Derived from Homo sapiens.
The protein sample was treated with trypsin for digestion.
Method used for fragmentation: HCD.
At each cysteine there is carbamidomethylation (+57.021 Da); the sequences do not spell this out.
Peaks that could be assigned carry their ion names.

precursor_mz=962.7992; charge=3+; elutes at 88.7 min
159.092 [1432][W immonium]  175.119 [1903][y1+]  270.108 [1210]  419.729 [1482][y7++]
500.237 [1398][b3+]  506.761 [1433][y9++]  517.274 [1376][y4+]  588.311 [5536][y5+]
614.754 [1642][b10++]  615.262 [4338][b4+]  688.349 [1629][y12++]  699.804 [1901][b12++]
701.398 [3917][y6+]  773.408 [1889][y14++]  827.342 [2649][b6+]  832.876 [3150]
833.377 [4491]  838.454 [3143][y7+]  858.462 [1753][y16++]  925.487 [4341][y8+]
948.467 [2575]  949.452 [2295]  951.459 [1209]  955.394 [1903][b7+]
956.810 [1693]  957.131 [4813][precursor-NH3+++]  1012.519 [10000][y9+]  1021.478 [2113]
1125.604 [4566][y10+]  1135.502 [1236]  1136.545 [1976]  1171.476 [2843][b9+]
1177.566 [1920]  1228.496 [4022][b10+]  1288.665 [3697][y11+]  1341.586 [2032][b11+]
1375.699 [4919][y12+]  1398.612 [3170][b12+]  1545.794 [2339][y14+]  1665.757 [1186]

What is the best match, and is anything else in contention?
{"(carb)-NWRDPDQTDGLGLSYLSSHIANVER": "99%"}

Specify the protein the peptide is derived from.
Gelsolin (GSN, P06396), residues 395 to 419.

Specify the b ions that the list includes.
b3, b4, b6, b7, b9, b10, b11 and b12.

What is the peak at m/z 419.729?
m/z 419.729 is labelled y7++, which refers to the last 7 residues (HIANVER), charge 2+.